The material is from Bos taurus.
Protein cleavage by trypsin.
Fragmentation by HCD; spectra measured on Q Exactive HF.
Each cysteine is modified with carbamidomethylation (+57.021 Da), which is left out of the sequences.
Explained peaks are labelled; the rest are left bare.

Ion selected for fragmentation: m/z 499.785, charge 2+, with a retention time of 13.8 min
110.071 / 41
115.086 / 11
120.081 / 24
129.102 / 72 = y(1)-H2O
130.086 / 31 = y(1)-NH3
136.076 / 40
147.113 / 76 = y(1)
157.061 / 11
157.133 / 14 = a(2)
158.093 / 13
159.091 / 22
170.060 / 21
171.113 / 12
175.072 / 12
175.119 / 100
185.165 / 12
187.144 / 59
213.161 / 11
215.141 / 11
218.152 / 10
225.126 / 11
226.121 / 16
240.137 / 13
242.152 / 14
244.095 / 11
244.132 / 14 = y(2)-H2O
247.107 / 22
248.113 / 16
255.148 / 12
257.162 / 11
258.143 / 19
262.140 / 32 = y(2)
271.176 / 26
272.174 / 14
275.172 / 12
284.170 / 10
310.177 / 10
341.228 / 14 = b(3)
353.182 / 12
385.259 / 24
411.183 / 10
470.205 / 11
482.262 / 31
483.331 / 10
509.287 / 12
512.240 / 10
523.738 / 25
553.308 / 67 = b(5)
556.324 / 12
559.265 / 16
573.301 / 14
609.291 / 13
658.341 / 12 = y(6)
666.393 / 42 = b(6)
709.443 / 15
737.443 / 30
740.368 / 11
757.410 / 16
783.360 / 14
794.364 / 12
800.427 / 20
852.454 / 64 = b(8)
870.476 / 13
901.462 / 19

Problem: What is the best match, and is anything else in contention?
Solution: ALRPDLADK
Chance of being right: 0.99

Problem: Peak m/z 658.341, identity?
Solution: m/z 658.341: y(6), the last 6 residues (PDLADK), charge 1+.

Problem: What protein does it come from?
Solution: 5', 3'-nucleotidase, cytosolic (NT5C, G3X6X2), residues 140 to 148.

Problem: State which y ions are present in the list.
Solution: y1, y2 and y6.

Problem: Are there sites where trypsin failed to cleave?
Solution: There are none.